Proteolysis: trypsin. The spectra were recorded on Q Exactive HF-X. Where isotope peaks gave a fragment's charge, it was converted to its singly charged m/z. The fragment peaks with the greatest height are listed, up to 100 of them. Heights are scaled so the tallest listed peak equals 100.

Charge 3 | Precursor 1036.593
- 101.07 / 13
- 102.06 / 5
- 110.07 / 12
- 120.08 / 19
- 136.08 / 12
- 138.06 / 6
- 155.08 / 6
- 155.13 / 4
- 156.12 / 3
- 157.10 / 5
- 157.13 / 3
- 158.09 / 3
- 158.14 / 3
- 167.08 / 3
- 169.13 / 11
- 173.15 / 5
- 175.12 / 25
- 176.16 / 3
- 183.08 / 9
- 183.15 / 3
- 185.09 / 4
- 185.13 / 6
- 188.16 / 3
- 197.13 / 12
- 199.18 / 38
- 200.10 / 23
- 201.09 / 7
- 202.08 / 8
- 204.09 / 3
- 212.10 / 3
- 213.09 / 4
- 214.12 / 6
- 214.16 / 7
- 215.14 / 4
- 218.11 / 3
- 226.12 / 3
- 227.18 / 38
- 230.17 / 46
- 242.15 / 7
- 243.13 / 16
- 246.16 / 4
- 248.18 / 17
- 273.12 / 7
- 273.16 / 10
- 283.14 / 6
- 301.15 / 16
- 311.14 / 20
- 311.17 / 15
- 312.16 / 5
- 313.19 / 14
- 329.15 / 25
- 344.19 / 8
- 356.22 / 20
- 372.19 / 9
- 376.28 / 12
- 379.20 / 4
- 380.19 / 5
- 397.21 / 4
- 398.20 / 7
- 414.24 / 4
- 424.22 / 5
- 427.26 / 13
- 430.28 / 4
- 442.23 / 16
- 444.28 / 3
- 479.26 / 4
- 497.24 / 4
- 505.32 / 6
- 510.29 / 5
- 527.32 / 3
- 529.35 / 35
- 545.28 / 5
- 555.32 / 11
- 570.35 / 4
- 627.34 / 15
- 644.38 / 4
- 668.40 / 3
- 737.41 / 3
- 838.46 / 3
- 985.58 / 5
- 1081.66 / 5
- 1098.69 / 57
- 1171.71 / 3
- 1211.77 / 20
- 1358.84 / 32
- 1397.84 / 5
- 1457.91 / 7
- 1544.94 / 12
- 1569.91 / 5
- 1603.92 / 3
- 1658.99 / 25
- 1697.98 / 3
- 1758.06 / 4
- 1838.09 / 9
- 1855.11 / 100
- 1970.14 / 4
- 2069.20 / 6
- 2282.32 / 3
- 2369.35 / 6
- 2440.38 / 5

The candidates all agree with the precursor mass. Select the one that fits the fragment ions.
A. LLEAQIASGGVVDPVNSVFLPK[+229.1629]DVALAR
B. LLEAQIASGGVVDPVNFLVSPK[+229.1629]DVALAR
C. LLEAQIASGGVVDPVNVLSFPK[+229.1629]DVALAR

Choice A (LLEAQIASGGVVDPVNSVFLPK[+229.1629]DVALAR). Match counts for b and y ions: 24 for A, 22 for B and 21 for C.

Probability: 99%
Explained peaks: 101.07 [imm. Q], 102.06 [imm. E], 120.08 [imm. F], 157.10 [int(GV)], 157.13 [int(IA-CO)], 158.09 [y1-NH3], 169.13 [int(PV-CO)], 175.12 [y1], 183.08 [int(EA-H2O)], 185.09 [int(DP-CO)], 185.13 [int(IA)], 197.13 [int(PV)], 199.18 [a2], 200.10 [int(AQ)], 201.09 [int(EA)], 202.08 [int(NS)], 213.09 [int(DP)], 214.12 [int(VN)], 214.16 [int(QI-CO)], 215.14 [int(LE-CO)], 227.18 [b2], 230.17 [cleaved tag], 242.15 [int(QI)], 243.13 [int(LE)], 246.16 [y2], 273.12 [int(ASGG)], 283.14 [int(VNS-H2O)], 301.15 [int(VNS)], 311.14 [int(EAQ-H2O)], 311.17 [int(PVN)], 312.16 [int(VDP)], 313.19 [int(AQI)], 329.15 [int(EAQ)], 356.22 [b3], 398.20 [int(PVNS)], 427.26 [b4], 430.28 [y4], 442.23 [int(LEAQ)], 527.32 [a5], 529.35 [y5], 555.32 [b5], 570.35 [int(PK[+229.1629]D)], 644.38 [y6], 668.40 [b6], 985.58 [y16++], 1081.66 [y8-NH3], 1098.69 [y8], 1211.77 [y9], 1358.84 [y10], 1457.91 [y11], 1544.94 [y12], 1658.99 [y13], 1758.06 [y14], 1838.09 [y15-NH3], 1855.11 [y15], 1970.14 [y16], 2069.20 [y17], 2282.32 [y20], 2369.35 [y21], 2440.38 [y22]